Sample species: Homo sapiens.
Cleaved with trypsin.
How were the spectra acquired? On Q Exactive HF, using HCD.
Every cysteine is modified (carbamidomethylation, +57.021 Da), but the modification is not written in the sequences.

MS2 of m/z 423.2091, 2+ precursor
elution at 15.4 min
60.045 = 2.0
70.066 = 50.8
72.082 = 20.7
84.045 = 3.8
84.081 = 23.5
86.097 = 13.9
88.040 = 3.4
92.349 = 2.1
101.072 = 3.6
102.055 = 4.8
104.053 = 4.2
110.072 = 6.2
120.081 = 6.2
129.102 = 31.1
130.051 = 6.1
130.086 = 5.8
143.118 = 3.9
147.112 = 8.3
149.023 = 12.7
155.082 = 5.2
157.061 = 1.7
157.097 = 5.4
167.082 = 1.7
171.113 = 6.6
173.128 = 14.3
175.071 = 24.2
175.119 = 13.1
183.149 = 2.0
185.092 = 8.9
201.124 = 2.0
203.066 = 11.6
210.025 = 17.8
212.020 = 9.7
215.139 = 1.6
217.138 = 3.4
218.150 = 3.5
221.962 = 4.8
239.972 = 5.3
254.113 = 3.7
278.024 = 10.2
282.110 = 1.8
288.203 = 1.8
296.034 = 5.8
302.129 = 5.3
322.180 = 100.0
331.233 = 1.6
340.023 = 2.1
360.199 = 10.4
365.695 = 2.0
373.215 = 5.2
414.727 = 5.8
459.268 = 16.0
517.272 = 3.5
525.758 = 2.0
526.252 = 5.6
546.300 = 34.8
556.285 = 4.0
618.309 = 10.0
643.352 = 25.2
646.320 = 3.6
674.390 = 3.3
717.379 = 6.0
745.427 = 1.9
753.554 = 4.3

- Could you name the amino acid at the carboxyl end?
  R, that is, arginine.

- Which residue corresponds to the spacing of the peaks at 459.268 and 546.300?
  The gap comes to 87.032. The residue that fits is serine (S), residue mass 87.032.

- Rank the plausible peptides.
  DSPSVNAR
Posterior probability: 99%

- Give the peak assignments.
  * 175.119 = y1
* 360.199 = y3
* 459.268 = y4
* 546.300 = y5
* 643.352 = y6
* 322.180 = y6^2+
* 365.695 = y7^2+
* 203.066 = b2
* 282.110 = b3-H2O
* 88.040 = a1
* 175.071 = a2
* 157.097 = int(SP-CO)
* 167.082 = int(SP-H2O)
* 185.092 = int(SP)
* 60.045 = immonium S
* 70.066 = immonium P
* 72.082 = immonium V

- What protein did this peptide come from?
  Alpha-actinin-1 (ACTN1, P12814), residues 468 to 475.

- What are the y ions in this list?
  y1, y3, y4, y5, y6 and y7.

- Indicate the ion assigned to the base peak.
  Assignment for m/z 322.180: y6^2+, i.e. the last 6 residues (PSVNAR), charge 2+.